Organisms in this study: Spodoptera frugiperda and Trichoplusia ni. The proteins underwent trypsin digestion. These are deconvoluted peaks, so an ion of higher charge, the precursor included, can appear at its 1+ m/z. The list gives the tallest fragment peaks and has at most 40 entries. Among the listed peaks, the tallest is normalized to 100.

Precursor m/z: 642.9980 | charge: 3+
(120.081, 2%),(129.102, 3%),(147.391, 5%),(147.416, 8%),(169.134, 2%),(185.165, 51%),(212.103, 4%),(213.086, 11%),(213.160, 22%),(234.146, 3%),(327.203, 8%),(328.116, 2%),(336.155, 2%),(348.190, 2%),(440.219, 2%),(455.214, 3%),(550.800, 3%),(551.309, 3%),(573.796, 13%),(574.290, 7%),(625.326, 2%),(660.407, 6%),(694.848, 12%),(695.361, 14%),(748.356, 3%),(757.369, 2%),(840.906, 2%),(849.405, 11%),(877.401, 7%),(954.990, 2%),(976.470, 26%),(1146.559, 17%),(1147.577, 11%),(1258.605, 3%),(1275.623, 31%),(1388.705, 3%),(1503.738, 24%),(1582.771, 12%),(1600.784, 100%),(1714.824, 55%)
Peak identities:
234.146	y2 +SK
348.190	y3 +N
748.356	y6 +RDE
877.401	y7 +E
976.470	y8 +V
573.796	y10^2 +GI
1275.623	y11 +E
1388.705	y12 +L
694.848	y12^2
1503.738	y13 +D
1600.784	y14 +P
1714.824	y15 +N
213.160	b2 +LV
327.203	b3 +N
129.102	y1-H2O
1258.605	y11-NH3
1582.771	y14-H2O
849.405	y15-NH3^2
185.165	a2
212.103	int NP
213.086	int PD
455.214	int PDLE
Potential peptides:
1. LVNPDLEGIVERDENSK [99%]
Modified residues: none; Formula: C81H135N23O31; Calculated mass: 1925.9694 Da; Bonds covered: 11 of 16; Protein: Uncharacterized protein LOC113492339 isoform X1 (LOC113492339, A0A7E5VBF2); Residues: 1276-1292; Organism: Trichoplusia ni